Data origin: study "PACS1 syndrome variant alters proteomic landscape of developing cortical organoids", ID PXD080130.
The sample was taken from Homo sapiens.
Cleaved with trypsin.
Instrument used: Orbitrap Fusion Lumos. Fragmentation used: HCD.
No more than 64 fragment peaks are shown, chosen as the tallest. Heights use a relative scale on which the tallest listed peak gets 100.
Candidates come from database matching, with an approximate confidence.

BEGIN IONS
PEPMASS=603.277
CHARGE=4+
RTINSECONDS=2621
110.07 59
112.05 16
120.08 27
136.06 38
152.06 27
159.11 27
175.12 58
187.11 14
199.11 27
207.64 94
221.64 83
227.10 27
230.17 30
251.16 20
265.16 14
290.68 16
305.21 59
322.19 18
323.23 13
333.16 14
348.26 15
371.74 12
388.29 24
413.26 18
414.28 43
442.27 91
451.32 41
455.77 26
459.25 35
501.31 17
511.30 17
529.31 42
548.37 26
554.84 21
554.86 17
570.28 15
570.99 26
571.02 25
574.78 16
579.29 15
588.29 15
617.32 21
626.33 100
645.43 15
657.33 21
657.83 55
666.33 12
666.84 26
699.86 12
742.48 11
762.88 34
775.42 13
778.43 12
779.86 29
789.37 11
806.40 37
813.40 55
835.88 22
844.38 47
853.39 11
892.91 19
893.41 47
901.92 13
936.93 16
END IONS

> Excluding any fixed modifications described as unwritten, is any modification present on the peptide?
Yes, record a TMTpro tag on the N-terminus and phosphorylation on S10.

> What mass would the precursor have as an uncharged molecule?
M = (m/z − 1.00728) × 4 = 2409.079 Da.

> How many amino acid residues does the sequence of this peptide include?
The peptide is 16 residues long.

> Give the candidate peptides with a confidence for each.
* (tmtpro)-HSPEEDFRQS(ph)PQEHFR, 95%
* (tmtpro)-HS(ph)PEEDFRQSPQEHFR, 5%

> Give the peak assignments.
110.07 → imm(H)
120.08 → imm(F)
175.12 → y1
221.64 → b1++
265.16 → b2++
305.21 → cleaved tag
322.19 → y2
414.28 → a1
442.27 → b1
459.25 → y3
501.31 → a2
511.30 → b2-H2O
529.31 → b2
570.28 → y4-H2O
588.29 → y4
657.33 → y10-H3PO4++
813.40 → y6

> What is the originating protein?
RNA-binding protein 12B (RBM12B, Q8IXT5), residues 709 to 724.